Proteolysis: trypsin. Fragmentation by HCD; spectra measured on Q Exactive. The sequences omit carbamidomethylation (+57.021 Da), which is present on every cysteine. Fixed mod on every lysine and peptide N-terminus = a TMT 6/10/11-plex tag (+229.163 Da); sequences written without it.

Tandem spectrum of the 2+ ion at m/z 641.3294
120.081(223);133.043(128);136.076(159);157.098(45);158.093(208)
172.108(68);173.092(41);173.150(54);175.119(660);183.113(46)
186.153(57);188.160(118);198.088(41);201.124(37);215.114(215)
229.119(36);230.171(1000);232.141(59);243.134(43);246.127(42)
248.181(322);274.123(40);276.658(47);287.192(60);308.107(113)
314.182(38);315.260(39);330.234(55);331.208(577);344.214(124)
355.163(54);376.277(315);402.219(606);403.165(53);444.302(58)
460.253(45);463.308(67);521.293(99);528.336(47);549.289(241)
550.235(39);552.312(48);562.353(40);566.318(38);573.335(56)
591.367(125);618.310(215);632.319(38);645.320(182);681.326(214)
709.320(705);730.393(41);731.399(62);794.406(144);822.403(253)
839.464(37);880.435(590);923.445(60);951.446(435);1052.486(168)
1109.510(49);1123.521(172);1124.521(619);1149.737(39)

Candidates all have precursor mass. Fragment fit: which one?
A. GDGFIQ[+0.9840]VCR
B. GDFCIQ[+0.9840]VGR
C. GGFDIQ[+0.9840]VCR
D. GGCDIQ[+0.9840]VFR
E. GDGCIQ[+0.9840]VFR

B. Counting the matched b and y ions gives 4 for A, 12 for B, 3 for C, 3 for D and 4 for E.

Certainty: confident
Assigned peaks: 120.081 = imm. F, 133.043 = imm. C(cam), 157.098 = int(VG), 158.093 = y1-17, 175.119 = y1, 201.124 = int(Q[+0.9840]V-28), 215.114 = y2-17, 229.119 = int(Q[+0.9840]V), 230.171 = intact tag, 232.141 = y2, 243.134 = int(IQ[+0.9840]), 246.127 = int(CI-28), 274.123 = int(CI), 287.192 = b1, 308.107 = int(FC), 314.182 = y3-17, 331.208 = y3, 402.219 = b2, 403.165 = int(CIQ[+0.9840]), 460.253 = y4, 521.293 = a3, 549.289 = b3, 550.235 = int(FCIQ[+0.9840]), 573.335 = y5, 632.319 = parent-18^2+, 681.326 = a4, 709.320 = b4, 794.406 = a5, 822.403 = b5, 880.435 = y7, 923.445 = a6, 951.446 = b6